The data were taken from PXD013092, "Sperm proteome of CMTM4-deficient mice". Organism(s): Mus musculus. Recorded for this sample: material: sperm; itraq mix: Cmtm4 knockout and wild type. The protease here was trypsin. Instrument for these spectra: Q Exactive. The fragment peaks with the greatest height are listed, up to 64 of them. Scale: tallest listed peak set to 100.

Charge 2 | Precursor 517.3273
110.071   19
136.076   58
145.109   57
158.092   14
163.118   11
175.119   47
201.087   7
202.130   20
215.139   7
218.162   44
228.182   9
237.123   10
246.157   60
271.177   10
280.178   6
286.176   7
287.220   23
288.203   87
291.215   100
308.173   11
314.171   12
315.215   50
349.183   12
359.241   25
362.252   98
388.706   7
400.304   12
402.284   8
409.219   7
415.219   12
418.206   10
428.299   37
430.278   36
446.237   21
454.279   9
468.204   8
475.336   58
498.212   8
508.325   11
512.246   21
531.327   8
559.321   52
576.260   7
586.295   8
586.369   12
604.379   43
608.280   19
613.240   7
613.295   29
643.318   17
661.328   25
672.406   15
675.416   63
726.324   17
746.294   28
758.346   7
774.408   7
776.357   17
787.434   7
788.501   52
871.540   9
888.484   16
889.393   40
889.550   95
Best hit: (+144.10)-TLAEIAK(+144.10)
Chance of being right: 98%
Share of listed intensity explained: 46%; Bond coverage: 6 of 6; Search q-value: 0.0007; Order taken from the database: none
What each peak is: y1 = 291.215, y2 = 362.252, y5 = 675.416, b1 = 246.157, y3 = 475.336, cleaved tag = 145.109, b4 = 559.321, y6 = 788.501, a1 = 218.162, y4 = 604.379, b3 = 430.278, b2 = 359.241, b5 = 672.406, internal LAE = 314.171, y4-H2O = 586.369, prec-H2O²⁺ = 508.325, a3 = 402.284, a4 = 531.327, internal AE = 201.087